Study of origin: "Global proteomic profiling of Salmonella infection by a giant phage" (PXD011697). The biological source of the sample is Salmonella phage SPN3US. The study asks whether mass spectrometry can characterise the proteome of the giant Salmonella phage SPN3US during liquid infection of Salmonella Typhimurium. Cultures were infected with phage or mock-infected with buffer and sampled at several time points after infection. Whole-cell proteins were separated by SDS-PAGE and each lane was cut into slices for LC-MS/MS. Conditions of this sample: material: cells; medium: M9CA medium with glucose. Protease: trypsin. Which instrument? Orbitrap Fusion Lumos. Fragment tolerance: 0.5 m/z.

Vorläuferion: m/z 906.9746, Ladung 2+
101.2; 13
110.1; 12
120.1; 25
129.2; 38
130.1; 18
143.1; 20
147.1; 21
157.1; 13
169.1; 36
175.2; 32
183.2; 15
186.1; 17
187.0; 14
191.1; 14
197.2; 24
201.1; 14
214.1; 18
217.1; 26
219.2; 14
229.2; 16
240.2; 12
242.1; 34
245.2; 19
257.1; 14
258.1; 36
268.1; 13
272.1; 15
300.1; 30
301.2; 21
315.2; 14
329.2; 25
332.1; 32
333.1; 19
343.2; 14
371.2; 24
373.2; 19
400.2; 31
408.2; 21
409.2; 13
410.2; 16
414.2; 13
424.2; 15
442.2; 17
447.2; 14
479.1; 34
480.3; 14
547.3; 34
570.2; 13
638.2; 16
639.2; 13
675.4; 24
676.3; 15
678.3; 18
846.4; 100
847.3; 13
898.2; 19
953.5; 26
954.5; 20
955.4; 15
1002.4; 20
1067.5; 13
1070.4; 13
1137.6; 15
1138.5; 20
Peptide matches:
1. AAADLQLQGVPAMFVN(-17.03)GK	65%
Annotated peaks: 147.1 [y1] | 400.2 [y4] | 547.3 [y5] | 678.3 [y6] | 846.4 [y8] | 1002.4 [y10] | 143.1 [b2] | 214.1 [b3] | 329.2 [b4] | 442.2 [b5] | 570.2 [b6] | 129.2 [y1-H2O] | 424.2 [b5-H2O] | 414.2 [a5] | 186.1 [a3 or y2-H2O] | 301.2 [y3 or a4] | 898.2 [prec-H2O++] | 120.1 [imm F] | 847.3 [y8 13C]